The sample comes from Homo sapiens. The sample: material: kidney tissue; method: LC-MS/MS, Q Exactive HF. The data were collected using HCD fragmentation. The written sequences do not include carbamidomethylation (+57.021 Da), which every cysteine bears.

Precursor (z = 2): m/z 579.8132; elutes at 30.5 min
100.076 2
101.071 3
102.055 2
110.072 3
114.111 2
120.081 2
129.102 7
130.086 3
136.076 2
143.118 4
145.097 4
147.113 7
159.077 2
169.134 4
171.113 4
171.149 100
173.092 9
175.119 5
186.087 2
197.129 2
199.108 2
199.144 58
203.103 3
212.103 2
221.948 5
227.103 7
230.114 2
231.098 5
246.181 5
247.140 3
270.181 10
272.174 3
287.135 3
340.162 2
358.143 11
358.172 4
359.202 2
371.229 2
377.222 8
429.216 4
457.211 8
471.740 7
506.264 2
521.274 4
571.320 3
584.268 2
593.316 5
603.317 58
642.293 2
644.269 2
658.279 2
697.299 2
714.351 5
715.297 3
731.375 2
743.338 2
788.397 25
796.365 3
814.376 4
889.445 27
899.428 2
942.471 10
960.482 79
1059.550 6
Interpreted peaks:
147.113	y1 +K
246.181	y2 +V
377.222	y3 +M
506.264	y4 +E
603.317	y5 +P
731.375	y6 +Q
788.397	y7 +G
889.445	y8 +T
960.482	y9 +A
1059.550	y10 +V
199.144	b2 +VV
270.181	b3 +A
371.229	b4 +T
129.102	y1-H2O
130.086	y1-NH3
714.351	y6-NH3
942.471	y9-H2O
471.740	y9-H2O++
521.274	y10-H2O++
171.149	a2
143.118	VA-CO internal
145.097	AT-CO internal
159.077	TG internal
171.113	VA internal
173.092	AT internal
186.087	GQ internal
199.108	PE-CO internal
212.103	ATG-H2O internal
227.103	PE internal
230.114	ATG internal
287.135	TGQ internal
358.143	PEM internal
358.172	ATGQ internal
457.211	PEMV internal
101.071	imm(Q)
102.055	imm(E)
First choice: VVATGQPEMVK [99%]
Chemical formula: C50H87N13O16S
Calculated mass: 1157.6114 Da
Matched intensity: 86%
Bond coverage: 10 of 10
From protein: C-1-tetrahydrofolate synthase, cytoplasmic (MTHFD1, P11586)
Protein's organism: Homo sapiens
Measured neutral mass: 1157.612 Da
Stretches of unproven order: none